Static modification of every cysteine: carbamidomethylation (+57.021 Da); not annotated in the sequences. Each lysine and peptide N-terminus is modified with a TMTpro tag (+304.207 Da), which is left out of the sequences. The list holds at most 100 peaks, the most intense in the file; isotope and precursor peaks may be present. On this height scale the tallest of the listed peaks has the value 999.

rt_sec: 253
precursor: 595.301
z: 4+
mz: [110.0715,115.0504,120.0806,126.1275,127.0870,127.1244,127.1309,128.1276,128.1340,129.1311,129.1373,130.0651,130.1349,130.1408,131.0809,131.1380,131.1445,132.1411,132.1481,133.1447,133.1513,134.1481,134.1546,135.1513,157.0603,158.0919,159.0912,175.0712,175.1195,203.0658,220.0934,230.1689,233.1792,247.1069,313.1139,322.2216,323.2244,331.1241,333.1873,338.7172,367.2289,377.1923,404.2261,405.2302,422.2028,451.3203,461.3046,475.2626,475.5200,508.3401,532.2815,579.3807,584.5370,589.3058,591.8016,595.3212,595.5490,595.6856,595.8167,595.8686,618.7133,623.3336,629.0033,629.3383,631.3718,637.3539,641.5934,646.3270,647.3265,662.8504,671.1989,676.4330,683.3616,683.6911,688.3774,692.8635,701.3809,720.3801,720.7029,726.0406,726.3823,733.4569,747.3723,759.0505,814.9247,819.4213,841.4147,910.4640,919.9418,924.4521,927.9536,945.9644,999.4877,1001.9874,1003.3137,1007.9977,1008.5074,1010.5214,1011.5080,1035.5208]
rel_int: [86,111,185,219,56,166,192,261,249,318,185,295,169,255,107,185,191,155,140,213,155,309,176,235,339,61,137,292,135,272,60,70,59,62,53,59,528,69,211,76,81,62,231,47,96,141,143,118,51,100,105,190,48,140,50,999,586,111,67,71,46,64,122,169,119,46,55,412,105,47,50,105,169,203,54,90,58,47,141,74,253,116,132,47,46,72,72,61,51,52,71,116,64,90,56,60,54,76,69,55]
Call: SDQYGRVFTSWTGGGAAASR (confident)
PTMs: only the fixed ones
Molecular formula: C97[13C]7H157N29[15N]2O33
Calculated monoisotopic mass: 2377.1736 Da
Explained intensity: 43%
Protein match: Protease 1 (P15636)
Residues: 429-448
Observed mass: 2377.175 Da
Residues the ladder does not order: S1-R6, V7-F8, T9-W11, A18-S19
Annotation: 175.1195 y1; 333.1873 y3; 404.2261 y4; 475.2626 y5; 532.2815 y6; 589.3058 y7; 646.3270 y8; 747.3723 y9; 1011.5080 b6; 629.3383 b8²⁺; 158.0919 y1-NH3; 927.9536 y18-NH3²⁺; 377.1923 int YGR; 120.0806 immonium F; 159.0912 immonium W; 126.1275 reporter ion; 127.1244 reporter ion; 127.1309 reporter ion; 128.1276 reporter ion; 128.1340 reporter ion; 129.1311 reporter ion; 129.1373 reporter ion; 130.1349 reporter ion; 130.1408 reporter ion; 131.1380 reporter ion; 131.1445 reporter ion; 132.1411 reporter ion; 132.1481 reporter ion; 133.1447 reporter ion; 133.1513 reporter ion; 134.1481 reporter ion; 134.1546 reporter ion; 135.1513 reporter ion; 405.2302 y4 isotope; 647.3265 y8 isotope

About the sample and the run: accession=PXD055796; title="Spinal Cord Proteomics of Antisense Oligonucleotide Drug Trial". The sample was prepared from Homo sapiens. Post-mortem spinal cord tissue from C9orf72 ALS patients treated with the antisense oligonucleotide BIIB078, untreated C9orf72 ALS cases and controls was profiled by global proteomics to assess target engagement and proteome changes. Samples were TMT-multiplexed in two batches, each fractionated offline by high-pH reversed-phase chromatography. Sample details: run type: fraction series; material: spinal cord tissue; extract: high-pH reversed-phase peptide fraction; fraction: 06. Peptides were produced with trypsin as the protease. Fragment spectra were generated by HCD and measured on Orbitrap Astral.